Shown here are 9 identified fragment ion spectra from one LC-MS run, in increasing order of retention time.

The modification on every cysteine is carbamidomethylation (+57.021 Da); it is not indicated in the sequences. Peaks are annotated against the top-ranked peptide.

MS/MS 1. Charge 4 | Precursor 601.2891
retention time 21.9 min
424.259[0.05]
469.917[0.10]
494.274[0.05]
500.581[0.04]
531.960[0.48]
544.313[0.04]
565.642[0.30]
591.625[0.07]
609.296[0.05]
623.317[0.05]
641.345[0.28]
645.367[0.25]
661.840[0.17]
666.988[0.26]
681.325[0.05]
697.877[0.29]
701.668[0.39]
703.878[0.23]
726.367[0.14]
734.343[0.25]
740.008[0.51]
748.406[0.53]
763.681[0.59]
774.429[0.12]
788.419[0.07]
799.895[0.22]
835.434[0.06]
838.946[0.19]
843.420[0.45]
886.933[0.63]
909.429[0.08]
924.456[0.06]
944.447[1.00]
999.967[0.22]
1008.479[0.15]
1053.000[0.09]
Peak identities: y6 (645.367); y11 2+ (661.840); y12 2+ (726.367); y13 2+ (799.895); y14 2+ (843.420); y15 2+ (886.933); y15 3+ (591.625); y16 2+ (944.447); y17 2+ (1008.479); y18 3+ (701.668); y19 3+ (740.008); y20 3+ (763.681); y17-NH3 2+ (999.967)
Matches:
1) IADSQDSSFEKRDYDGTLAQR, 99%
Modifications: none
Backbone bonds with an ion: 11 of 20
Observed mass: 2401.127 Da

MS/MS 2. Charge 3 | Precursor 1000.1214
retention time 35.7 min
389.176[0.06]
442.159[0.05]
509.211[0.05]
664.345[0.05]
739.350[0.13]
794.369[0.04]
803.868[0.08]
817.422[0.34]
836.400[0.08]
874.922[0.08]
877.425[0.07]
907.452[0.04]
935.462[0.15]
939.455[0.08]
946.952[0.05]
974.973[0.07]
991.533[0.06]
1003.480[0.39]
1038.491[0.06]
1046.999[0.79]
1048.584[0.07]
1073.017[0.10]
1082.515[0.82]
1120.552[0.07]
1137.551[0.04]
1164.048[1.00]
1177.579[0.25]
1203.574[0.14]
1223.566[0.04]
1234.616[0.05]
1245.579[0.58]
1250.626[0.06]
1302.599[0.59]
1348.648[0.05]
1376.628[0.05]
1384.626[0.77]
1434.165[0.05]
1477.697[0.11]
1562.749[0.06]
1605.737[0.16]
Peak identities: y13 2+ (817.422); y14 2+ (874.922); y15 2+ (939.455); y16 2+ (974.973); y17 2+ (1003.480); y18 2+ (1046.999); y19 2+ (1082.515); y20 2+ (1164.048); y21 2+ (1245.579); y23 2+ (1384.626); y24 2+ (1434.165); b4 (509.211); y18-NH3 2+ (1038.491)
Matches:
1) MVYDYYASGAEDQWTLQENRNAFAR, 90%
Modifications: none
Backbone bonds with an ion: 11 of 24
Observed mass: 2997.342 Da

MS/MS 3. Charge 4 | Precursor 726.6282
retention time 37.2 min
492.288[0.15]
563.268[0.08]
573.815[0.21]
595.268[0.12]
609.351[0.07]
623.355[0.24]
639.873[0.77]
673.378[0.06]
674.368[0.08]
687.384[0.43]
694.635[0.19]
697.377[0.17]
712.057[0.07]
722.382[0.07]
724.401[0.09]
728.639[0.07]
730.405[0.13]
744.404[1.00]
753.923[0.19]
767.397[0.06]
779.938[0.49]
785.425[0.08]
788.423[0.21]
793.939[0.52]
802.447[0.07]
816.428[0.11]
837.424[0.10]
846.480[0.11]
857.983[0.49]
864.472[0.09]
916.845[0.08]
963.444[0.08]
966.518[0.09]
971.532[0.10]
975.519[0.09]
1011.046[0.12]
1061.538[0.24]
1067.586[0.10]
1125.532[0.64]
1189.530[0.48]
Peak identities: y7 (963.444); y9 (1189.530); y9 2+ (595.268); b8 2+ (492.288); b9 2+ (573.815); b10 2+ (623.355); b11 2+ (687.384); b12 2+ (744.404); b13 2+ (793.939); b14 2+ (857.983); y9-CH4SO (1125.532); y9-CH4SO 2+ (563.268); b13-NH3 2+ (785.425)
Matches:
1) SRRDILLEYVQNVKPEFM[Oxidation]EM[Oxidation]FVK, 90%
Modifications: oxidation on M18 and oxidation on M20
Backbone bonds with an ion: 8 of 22
Observed mass: 2902.484 Da

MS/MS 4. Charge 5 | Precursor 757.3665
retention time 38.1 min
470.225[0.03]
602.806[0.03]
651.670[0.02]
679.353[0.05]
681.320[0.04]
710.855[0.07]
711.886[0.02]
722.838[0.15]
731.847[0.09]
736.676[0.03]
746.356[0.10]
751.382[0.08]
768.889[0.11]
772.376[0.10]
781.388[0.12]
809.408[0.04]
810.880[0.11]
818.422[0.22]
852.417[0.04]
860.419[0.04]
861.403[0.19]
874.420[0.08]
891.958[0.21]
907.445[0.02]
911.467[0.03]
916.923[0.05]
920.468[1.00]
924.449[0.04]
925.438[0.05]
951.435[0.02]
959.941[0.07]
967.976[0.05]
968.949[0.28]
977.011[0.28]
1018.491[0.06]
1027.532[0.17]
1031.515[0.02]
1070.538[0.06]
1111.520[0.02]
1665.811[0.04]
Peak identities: y10 2+ (602.806); y13 2+ (746.356); y14 2+ (810.880); y15 2+ (861.403); y16 2+ (925.438); y17 2+ (968.949); y18 2+ (1018.491); y19 2+ (1111.520); b7 (907.445); b8 (1070.538); b11 2+ (681.320); b12 2+ (731.847); b13 2+ (781.388); b14 2+ (874.420); b17 2+ (1031.515); b22 3+ (860.419); y16-NH3 2+ (916.923); y17-H2O 2+ (959.941); b12-H2O 2+ (722.838); b13-H2O 2+ (772.376)
Matches:
1) ADQWRHLYSGFTVWVSQTEATDEESAKEEARR, 90%
Modifications: none
Backbone bonds with an ion: 12 of 31
Observed mass: 3781.796 Da

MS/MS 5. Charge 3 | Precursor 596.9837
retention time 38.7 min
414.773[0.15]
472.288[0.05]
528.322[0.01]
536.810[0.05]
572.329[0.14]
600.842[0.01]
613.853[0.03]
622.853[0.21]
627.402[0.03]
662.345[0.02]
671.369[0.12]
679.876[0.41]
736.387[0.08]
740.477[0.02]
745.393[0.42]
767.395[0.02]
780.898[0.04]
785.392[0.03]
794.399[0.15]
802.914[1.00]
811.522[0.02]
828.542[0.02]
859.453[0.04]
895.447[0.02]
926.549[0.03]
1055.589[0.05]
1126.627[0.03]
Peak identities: y7 (828.542); y7 2+ (414.773); y8 2+ (472.288); y9 2+ (536.810); y10 2+ (572.329); y11 2+ (622.853); y12 2+ (679.876); y13 2+ (745.393); y14 2+ (802.914); y15 2+ (859.453); y4-NH3 (528.322); y5-NH3 (627.402); y6-NH3 (740.477); y7-NH3 (811.522); y8-NH3 (926.549); y9-NH3 (1055.589); y10-NH3 (1126.627); y11-H2O 2+ (613.853); y13-H2O 2+ (736.387); y14-NH3 2+ (794.399)
Matches:
1) ALDMNTAEDAIVRLTR, 99%
Modifications: none
Backbone bonds with an ion: 9 of 15
Protein: Thiamine thiazole synthase, chloroplastic (THI1, Q38814)
Protein positions: 259-274
Observed mass: 1787.929 Da

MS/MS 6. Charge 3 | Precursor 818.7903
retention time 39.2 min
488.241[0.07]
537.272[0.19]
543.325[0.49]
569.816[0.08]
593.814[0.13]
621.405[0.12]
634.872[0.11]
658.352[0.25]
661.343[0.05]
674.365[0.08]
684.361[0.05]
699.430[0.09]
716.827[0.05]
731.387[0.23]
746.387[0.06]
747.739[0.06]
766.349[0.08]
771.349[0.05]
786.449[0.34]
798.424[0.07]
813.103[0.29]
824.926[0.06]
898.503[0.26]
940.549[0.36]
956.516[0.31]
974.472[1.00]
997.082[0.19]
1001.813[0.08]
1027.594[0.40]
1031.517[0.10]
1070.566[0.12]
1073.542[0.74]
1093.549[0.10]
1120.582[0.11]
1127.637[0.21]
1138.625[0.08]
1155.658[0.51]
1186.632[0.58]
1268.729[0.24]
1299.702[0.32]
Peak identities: y5 (543.325); y6 (658.352); y7 (786.449); y9 (1027.594); y10 (1155.658); y11 (1268.729); y11 2+ (634.872); b7 (731.387); b10 (974.472); b11 (1073.542); b11 2+ (537.272); b12 (1186.632); b12 2+ (593.814); b13 (1299.702); b18 2+ (956.516); y10-NH3 (1138.625); y10-NH3 2+ (569.816); p-NH3 3+ (813.103)
Matches:
1) RAEGGFLGADVILQQLKDGPTIR, 90%
Modifications: none
Backbone bonds with an ion: 9 of 22
Observed mass: 2453.349 Da

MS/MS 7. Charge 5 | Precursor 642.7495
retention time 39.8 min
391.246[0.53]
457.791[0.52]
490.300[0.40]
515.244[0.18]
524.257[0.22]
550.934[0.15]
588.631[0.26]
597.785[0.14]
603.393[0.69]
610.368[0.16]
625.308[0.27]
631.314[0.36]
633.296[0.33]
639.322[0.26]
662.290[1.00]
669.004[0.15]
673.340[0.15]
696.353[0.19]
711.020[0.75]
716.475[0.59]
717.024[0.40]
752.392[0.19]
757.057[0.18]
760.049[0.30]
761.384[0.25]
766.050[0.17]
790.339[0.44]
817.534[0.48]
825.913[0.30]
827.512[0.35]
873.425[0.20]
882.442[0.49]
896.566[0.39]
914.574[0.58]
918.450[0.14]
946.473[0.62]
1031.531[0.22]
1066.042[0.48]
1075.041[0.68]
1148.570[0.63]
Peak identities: y4 (490.300); y5 (603.393); y6 (716.475); y7 (817.534); y8 (914.574); y8 2+ (457.791); b6 (662.290); b7 (790.339); b8 (918.450); b10 2+ (597.785); b11 2+ (633.296); b13 2+ (761.384); b14 2+ (825.913); b14 3+ (550.934); b15 2+ (882.442); b15 3+ (588.631); b16 2+ (946.473); b16 3+ (631.314); b17 3+ (669.004); b18 2+ (1031.531); b19 2+ (1075.041); b19 3+ (717.024); b20 2+ (1148.570); b20 3+ (766.050); y8-H2O (896.566); b9-H2O 2+ (515.244); b15-H2O 2+ (873.425); b19-H2O 2+ (1066.042)
Matches:
1) FRADGDQKEFAKQELQLGSFPTILVFPK, 99%
Modifications: none
Backbone bonds with an ion: 17 of 27
Observed mass: 3208.711 Da

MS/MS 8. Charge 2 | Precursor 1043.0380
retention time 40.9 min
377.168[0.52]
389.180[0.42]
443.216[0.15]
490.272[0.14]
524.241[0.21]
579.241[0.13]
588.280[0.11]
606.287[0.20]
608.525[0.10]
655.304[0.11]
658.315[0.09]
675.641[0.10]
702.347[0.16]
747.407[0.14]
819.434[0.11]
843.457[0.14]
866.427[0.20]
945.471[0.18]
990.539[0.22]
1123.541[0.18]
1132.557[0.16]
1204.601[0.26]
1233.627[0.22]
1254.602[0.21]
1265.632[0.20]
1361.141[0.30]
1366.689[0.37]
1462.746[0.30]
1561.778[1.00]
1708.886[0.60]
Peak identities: y4 (377.168); y5 (524.241); y8 (866.427); y11 (1123.541); y13 (1265.632); y14 (1366.689); b4 (443.216); b5 (606.287); b14 (1462.746); b16 (1708.886); b5-H2O (588.280); b6-NH3 (702.347); b9-NH3 (945.471)
Matches:
1) NTLNYLTAASAVKDVFPSSS, 90%
Modifications: none
Backbone bonds with an ion: 9 of 19
Observed mass: 2084.061 Da

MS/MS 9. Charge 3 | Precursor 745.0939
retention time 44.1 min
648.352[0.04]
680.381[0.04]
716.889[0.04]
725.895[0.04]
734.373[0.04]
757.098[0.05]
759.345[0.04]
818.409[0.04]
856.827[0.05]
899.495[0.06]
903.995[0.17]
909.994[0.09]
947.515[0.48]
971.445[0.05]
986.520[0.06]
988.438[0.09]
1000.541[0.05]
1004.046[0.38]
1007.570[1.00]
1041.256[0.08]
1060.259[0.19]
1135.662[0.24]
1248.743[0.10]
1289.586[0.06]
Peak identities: y8 (1007.570); y9 (1135.662); y10 (1248.743); y15 2+ (903.995); y16 2+ (947.515); y17 2+ (1004.046); y11-NH3 2+ (680.381)
Matches:
1) LLISSVEDQLKPALFYLQR, 90%
Modifications: none
Backbone bonds with an ion: 6 of 18
Observed mass: 2232.260 Da

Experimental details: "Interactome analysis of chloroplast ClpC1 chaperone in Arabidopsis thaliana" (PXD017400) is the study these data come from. Sample species: Arabidopsis thaliana. Experimental condition: material: rosette leaf, StrepTactin affinity eluate. The digest was prepared with trypsin. Mass spectrometer used: Q Exactive.